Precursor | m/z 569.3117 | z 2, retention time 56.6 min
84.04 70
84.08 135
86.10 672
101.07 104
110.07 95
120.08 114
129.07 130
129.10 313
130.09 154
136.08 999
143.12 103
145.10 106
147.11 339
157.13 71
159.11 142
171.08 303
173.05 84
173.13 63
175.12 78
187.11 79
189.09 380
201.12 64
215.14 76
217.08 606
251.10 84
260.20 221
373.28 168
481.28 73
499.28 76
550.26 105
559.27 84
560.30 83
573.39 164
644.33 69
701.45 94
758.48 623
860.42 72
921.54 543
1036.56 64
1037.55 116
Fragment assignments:
- 147.11: y1
- 260.20: y2
- 373.28: y3
- 573.39: y5
- 701.45: y6
- 758.48: y7
- 921.54: y8
- 1036.56: y9
- 217.08: b2
- 129.10: y1-H2O
- 130.09: y1-NH3
- 860.42: b8-H2O
- 189.09: a2
- 560.30: p-H2O^2
- 173.13: int(TV-CO)
- 201.12: int(TV)
- 84.04: Q-NH3 immonium
- 84.08: K-NH3 immonium
- 86.10: L/I immonium
- 101.07: Q immonium
- 136.08: Y immonium
Sequences that fit:
  TDYGQTVIIK, 0.99
Modified residues: none | Formula: C51H84N12O17 | Calculated monoisotopic mass: 1136.6077 Da | Mass error: +1.0 ppm | Bonds covered: 8 of 9 | Source protein: Mucin-13 (Muc13, P19467) | Position in protein: 318-327 | Order not fixed by the main ion series: T6-V7

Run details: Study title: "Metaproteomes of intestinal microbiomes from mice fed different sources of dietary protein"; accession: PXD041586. Sample conditions: strain: C57BL/6J; material: feces; treatment: 20% casein protein diet. Digested with trypsin. Instrument: Q Exactive HF, HCD.